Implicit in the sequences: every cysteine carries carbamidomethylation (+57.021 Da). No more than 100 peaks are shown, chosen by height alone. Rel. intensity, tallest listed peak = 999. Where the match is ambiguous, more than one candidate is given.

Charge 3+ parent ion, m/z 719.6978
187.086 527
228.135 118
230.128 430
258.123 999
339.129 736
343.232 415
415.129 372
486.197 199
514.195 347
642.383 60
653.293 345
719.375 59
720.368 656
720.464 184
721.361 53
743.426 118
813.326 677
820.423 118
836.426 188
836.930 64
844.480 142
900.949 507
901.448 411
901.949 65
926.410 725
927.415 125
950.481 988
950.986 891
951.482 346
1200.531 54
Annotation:
343.232: y3
642.383: y6
743.426: y7
844.480: y8
836.426: y16(2+)
900.949: y17(2+)
950.481: y18(2+)
258.123: b2
1200.531: b11
230.128: a2
836.930: y16(2+) iso1
901.448: y17(2+) iso1
901.949: y17(2+) iso2
950.986: y18(2+) iso1
951.482: y18(2+) iso2
Hits: {"AWVEGERADEGLTTGIEPVK": "strong"}
Modified residues: none; Monoisotopic mass: 2156.0750 Da; Precursor error: -1.6 ppm; Explained intensity: 52%; Taxon: Pseudomonas putida

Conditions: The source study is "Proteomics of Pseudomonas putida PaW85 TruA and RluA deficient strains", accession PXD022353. The sample derives from Pseudomonas putida KT2440. Sample conditions: strain: PaW85 (KT2440 isogenic); material: whole cells; genotype: rluA deletion; medium: M9 glucose + casamino acids; time: mid-log phase. Digestion enzyme: trypsin. Instrument | LTQ Orbitrap XL.